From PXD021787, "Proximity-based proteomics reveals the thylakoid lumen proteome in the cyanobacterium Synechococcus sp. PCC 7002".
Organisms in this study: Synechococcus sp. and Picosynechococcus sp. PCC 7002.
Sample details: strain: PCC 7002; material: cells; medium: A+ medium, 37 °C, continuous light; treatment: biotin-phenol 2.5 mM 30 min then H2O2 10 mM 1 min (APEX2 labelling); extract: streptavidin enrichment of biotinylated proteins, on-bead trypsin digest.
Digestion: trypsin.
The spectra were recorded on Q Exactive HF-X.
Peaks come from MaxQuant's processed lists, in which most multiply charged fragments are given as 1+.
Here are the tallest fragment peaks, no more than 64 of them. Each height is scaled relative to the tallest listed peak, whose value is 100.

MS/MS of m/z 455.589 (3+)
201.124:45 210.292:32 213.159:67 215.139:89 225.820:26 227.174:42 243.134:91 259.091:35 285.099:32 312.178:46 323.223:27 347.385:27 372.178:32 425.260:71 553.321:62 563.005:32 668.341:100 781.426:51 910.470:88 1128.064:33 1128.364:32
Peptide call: VLLEEIDQLHR (prob. 99%)
Mods: none
Molecular formula: C60H101N17O19
Neutral mass: 1363.745 Da
Residues the ladder does not order: V1-L2, L3-E4, H10-R11
Fragment ions:
201.124 45 n/a
210.292 32 n/a
213.159 67 b2
215.139 89 int(LE-CO)
225.820 26 n/a
227.174 42 int(LL)
243.134 91 int(LE)
259.091 35 int(EE)
285.099 32 n/a
312.178 46 y2
323.223 27 n/a
347.385 27 n/a
372.178 32 n/a
425.260 71 y3
553.321 62 y4
563.005 32 n/a
668.341 100 y5
781.426 51 y6
910.470 88 y7
1128.064 33 n/a
1128.364 32 n/a